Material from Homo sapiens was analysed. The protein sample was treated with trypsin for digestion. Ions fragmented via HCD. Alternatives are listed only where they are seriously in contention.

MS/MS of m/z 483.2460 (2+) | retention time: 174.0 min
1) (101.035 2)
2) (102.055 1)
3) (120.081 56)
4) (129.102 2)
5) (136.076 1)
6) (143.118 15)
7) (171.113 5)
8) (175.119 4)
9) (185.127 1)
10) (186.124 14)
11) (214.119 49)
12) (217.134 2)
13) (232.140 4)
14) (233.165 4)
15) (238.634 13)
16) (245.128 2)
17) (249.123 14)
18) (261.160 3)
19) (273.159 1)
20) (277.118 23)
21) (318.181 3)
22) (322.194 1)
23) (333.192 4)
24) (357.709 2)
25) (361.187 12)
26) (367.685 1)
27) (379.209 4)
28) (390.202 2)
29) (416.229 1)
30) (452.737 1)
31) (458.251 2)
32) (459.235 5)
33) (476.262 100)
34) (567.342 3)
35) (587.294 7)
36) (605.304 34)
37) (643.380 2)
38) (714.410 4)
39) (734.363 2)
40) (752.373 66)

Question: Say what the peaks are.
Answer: y1 +R 175.119, y2 +G 232.140, y3 +F 379.209, y4 +P 476.262, y4^2 238.634, y5 +E 605.304, y6 +F 752.373, b1 +(+43.01)-G 101.035, b2 +I 214.119, b3 +F 361.187, y4-H2O 458.251, y4-NH3 459.235, y6-H2O^2 367.685, a2 186.124, a3 333.192, PF-CO internal 217.134, IF-CO internal 233.165, PF internal 245.128, FE-CO internal 249.123, IF internal 261.160, FE internal 277.118, IFE internal 390.202, immonium E 102.055, immonium F 120.081

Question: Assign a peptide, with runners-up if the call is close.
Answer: (+43.01)-GIFEPFGR [firm]

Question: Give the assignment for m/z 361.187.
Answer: The ion at m/z 361.187 is b3, corresponding to the first 3 residues (GIF), charge 1+.

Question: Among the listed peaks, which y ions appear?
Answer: y1, y2, y3, y4, y5 and y6.

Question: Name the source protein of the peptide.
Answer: RNA-binding protein 39 (RBM39, Q14498), residues 268 to 275.

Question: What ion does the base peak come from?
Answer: Ion: y4. m/z: 476.262. Corresponds to the last 4 residues (PFGR), charge 1+.